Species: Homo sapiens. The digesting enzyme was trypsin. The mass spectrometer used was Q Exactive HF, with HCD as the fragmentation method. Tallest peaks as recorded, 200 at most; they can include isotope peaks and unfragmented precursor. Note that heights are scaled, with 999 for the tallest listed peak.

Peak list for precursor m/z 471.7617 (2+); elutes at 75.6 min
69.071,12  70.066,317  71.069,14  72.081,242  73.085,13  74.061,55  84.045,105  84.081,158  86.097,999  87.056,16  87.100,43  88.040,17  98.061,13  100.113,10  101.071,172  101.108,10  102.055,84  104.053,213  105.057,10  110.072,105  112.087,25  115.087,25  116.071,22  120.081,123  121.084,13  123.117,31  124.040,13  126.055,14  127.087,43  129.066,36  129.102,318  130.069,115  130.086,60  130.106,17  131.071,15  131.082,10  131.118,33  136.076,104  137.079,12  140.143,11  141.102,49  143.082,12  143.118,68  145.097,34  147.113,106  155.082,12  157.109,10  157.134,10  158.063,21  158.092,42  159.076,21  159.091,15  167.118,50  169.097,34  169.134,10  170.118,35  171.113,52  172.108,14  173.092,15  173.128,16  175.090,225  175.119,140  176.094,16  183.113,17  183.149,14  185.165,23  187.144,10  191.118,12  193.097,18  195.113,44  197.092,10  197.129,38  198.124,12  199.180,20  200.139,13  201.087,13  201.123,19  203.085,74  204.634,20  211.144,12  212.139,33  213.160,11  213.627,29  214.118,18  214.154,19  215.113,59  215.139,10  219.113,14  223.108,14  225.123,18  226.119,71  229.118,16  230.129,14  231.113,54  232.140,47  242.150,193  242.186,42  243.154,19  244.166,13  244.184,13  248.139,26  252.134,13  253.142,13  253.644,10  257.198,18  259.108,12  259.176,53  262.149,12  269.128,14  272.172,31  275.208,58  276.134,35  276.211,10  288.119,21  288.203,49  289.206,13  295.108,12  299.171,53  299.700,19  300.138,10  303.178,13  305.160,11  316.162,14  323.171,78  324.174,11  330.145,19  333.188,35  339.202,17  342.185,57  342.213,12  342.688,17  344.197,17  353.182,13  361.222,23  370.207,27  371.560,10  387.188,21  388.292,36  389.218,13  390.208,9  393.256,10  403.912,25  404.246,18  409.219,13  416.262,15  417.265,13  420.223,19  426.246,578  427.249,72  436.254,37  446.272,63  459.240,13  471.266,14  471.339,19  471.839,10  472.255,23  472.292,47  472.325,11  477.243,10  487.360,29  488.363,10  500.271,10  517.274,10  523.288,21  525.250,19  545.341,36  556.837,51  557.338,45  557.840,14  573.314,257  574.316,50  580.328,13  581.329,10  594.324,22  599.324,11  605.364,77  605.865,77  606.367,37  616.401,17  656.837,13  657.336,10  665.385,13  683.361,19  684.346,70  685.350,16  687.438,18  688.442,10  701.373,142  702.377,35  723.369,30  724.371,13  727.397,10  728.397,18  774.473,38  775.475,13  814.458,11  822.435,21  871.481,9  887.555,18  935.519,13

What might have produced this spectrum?
  PPQPPGPPR, probability 95%

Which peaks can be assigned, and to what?
426.246 -> y4; 70.066 -> P immonium; 101.071 -> Q immonium; 175.119 -> y1; 84.045 -> Q-NH3 immonium; 323.171 -> b3; 427.249 -> y4 isotope; 167.118 -> a2; 195.113 -> b2; 158.092 -> y1-NH3; 272.172 -> y2; 213.627 -> y4++; 112.087 -> R-NH3 immonium; 420.223 -> b4; 71.069 -> P immonium isotope; 409.219 -> y4-NH3; 305.160 -> b3-H2O; 324.174 -> b3 isotope; 517.274 -> b5; 157.109 -> y1-H2O

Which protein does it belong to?
Monofunctional C1-tetrahydrofolate synthase, mitochondrial (MTHFD1L, Q6UB35), residues 15 to 23.